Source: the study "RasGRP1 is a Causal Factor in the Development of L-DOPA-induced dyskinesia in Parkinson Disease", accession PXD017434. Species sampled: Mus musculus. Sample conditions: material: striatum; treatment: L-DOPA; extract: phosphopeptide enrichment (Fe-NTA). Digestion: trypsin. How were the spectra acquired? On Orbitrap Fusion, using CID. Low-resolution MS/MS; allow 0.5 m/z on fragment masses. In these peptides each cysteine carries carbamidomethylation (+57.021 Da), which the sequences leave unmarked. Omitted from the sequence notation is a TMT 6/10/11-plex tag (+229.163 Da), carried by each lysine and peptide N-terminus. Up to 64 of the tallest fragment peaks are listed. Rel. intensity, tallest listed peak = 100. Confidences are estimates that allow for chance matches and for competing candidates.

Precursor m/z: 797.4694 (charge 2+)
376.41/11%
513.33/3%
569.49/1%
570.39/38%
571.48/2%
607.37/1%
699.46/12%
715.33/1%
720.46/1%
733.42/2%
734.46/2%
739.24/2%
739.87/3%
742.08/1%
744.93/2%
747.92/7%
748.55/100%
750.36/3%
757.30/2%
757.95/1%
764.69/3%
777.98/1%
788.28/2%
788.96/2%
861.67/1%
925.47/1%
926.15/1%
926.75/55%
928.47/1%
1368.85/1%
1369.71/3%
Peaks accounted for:
376.41 → y1 or y4^2
570.39 → y3
571.48 → y3 isotope
733.42 → y4-H2O
748.55 → precursor-H3PO4^2
788.28 → precursor-H2O^2
926.75 → b5-H3PO4
Sequences that fit:
- AANKT[Phospho]PPK | moderate, 75%